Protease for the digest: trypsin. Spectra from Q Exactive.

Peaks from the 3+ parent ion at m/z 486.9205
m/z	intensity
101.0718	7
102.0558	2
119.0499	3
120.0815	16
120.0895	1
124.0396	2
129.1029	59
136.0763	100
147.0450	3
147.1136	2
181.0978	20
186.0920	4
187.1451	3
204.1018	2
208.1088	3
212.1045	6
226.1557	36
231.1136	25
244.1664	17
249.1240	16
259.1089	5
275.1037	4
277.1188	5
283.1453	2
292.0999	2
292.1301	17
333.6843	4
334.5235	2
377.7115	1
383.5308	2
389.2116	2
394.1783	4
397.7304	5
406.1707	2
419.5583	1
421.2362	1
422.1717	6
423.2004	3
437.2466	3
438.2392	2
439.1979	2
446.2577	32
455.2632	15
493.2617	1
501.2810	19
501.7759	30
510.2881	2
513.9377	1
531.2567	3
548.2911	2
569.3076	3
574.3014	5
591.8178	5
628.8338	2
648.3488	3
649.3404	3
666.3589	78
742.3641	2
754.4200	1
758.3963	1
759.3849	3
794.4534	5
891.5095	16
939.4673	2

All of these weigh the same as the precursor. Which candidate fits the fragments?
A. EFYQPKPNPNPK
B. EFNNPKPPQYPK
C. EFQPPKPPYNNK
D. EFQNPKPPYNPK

Answer: A, EFYQPKPNPNPK.

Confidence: confident
Identified fragments: 101.0718 is Q immonium; 102.0558 is a1+; 120.0815 is F immonium; 129.1029 is y1-H2O+; 136.0763 is Y immonium; 147.1136 is y1+; 212.1045 is PN internal; 226.1557 is y2-H2O+; 244.1664 is y2+; 249.1240 is a2+; 259.1089 is b2-H2O+; 277.1188 is b2+; 292.1301 is YQ internal; 333.6843 is y6++; 397.7304 is y7++; 422.1717 is b3-H2O+; 423.2004 is PNPN internal; 438.2392 is y4-NH3+; 439.1979 is FYQ internal; 446.2577 is y8++; 455.2632 is y4+; 501.7759 is y9-NH3++; 510.2881 is y9++; 569.3076 is y5+; 591.8178 is y10++; 648.3488 is PKPNPN internal; 649.3404 is y6-NH3+; 666.3589 is y6+; 794.4534 is y7+; 891.5095 is y8+